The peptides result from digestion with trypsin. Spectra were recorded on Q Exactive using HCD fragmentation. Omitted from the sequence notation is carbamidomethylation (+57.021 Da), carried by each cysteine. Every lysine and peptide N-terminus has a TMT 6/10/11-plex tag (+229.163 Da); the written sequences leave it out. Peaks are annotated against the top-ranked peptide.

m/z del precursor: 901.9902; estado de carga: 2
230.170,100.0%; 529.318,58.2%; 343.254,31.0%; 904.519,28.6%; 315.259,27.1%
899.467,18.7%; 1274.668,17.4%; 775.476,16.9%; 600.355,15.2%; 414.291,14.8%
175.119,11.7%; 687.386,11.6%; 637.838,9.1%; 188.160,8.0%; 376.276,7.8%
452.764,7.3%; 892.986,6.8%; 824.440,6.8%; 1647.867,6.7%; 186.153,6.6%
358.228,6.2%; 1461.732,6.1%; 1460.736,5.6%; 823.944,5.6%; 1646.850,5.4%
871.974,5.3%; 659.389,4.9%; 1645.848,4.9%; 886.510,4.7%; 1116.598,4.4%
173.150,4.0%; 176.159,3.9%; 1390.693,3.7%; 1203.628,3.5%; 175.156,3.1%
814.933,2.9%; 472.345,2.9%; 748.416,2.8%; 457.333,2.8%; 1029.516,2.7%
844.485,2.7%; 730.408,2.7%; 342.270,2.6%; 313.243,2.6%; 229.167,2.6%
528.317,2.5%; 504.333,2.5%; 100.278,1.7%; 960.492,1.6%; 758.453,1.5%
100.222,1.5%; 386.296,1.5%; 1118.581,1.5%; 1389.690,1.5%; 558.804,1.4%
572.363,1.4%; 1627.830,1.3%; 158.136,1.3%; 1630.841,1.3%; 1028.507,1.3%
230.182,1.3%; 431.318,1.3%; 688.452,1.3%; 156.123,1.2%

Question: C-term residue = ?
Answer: Arginine, i.e. R.

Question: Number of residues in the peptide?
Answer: The peptide is 12 residues long.

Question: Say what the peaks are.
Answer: 175.119 y1, 230.170 whole tag, 315.259 a1, 343.254 b1, 386.296 a2, 414.291 b2, 529.318 b3, 558.804 y7^2, 572.363 a4, 600.355 b4, 637.838 y9^2, 659.389 a5, 687.386 b5, 730.408 int EGWK, 758.453 y4-NH3, 775.476 y4, 814.933 b11^2, 886.510 y5-H2O, 892.986 prec-H2O^2, 899.467 b7, 904.519 y5, 1028.507 b8, 1116.598 y7, 1203.628 y8, 1274.668 y9, 1389.690 y10, 1460.736 y11, 1461.732 y11 M+1

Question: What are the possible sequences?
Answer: IADASPDEGWKR
Assignment confidence: confident, 99%
Competing matches: none found

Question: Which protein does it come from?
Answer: Titin (Ttn, A2ASS6), residues 20328 to 20339.

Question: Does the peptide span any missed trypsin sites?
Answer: n = 1; after K11.

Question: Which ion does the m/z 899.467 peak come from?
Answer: The peak at m/z 899.467 belongs to b7, i.e. the first 7 residues (IADASPD), charge 1+.